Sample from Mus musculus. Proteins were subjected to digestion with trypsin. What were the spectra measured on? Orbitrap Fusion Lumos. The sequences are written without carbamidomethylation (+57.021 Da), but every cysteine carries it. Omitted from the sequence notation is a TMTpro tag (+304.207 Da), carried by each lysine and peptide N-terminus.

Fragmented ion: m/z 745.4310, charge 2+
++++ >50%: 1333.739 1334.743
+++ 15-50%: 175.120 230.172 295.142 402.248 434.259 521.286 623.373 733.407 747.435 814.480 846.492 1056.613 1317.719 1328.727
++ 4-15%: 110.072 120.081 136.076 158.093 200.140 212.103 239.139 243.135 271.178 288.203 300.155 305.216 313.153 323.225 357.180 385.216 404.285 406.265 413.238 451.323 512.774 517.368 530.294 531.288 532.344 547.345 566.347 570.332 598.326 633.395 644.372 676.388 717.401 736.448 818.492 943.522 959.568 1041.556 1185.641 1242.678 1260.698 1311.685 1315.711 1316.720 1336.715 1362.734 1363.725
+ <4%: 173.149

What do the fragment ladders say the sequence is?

Neutral mass 1488.847 Da (precursor m/z 745.4310, 2+).

y series, C-terminal end first, starting from the mass of water plus a proton (19.018):
y1 175.120: +156.102 = R
y2 288.203: +113.083 = L/I
y3 402.248: +114.045 = N
y4 531.288: +129.040 = E
y5 644.372: +113.084 = L/I
y7 814.480: +170.108 = perhaps A + V, or G + L/I (order unknown)
y8 943.522: +129.042 = E
y9 1056.613: +113.091 = L/I
Intact peptide (MH+) less the final y ion: 433.24 = E with the terminal +304.21

b series (read from the N-terminus; start 1.007, a proton):
b1 434.259: +433.252 = E with the terminal +304.21
b2 547.345: +113.086 = L/I
b3 676.388: +129.043 = E
b4 733.407: +57.019 = G
b5 846.492: +113.085 = L/I
b6 959.568: +113.076 = L/I

Matched peptide: EIEGLLENIR. Calculated mass: 1488.847 Da. Caveat: nothing in these steps tells L from I.

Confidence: very high, 99%
What each peak is: y7 814.480, b1 434.259, y1 175.120, b5 846.492, b4 733.407, y9 1056.613, y3 402.248, intact tag 305.216, y8 943.522, y3-NH3 385.216, a1 406.265, b3 676.388, b2 547.345, a5 818.492, b6 959.568, internal-IEG 300.155, y2 288.203, y1-NH3 158.093, y5 644.372, b8-NH3 1185.641, internal-IEGL 413.238, y4 531.288, y2-NH3 271.178, internal-LEN 357.180